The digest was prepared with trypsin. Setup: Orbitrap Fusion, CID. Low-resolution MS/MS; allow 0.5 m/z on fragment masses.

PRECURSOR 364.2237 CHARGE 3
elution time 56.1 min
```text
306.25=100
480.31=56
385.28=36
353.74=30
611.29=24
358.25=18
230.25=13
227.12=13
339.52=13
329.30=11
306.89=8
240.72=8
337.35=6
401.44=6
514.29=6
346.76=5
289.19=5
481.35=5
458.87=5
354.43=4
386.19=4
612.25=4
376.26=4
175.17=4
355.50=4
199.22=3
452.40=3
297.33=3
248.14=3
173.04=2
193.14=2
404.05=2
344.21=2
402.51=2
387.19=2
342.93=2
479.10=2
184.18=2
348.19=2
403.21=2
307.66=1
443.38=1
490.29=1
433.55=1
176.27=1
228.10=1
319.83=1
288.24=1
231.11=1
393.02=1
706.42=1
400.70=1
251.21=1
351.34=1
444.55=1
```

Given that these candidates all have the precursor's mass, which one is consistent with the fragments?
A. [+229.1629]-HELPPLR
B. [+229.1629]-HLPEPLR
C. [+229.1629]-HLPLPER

B ([+229.1629]-HLPEPLR).

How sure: confident
Interpreted peaks: y1 (175.17) | y3++ (193.14) | b2++ (240.72) | b3++ (289.19) | y5++ (306.25) | b4++ (353.74) | parent-H2O+++ (358.25) | y3 (385.28) | y3 iso1 (386.19) | a2 (452.40) | b6++ (458.87) | b2 (480.31) | b2 iso1 (481.35) | y4 (514.29) | y5 (611.29) | y5 iso1 (612.25)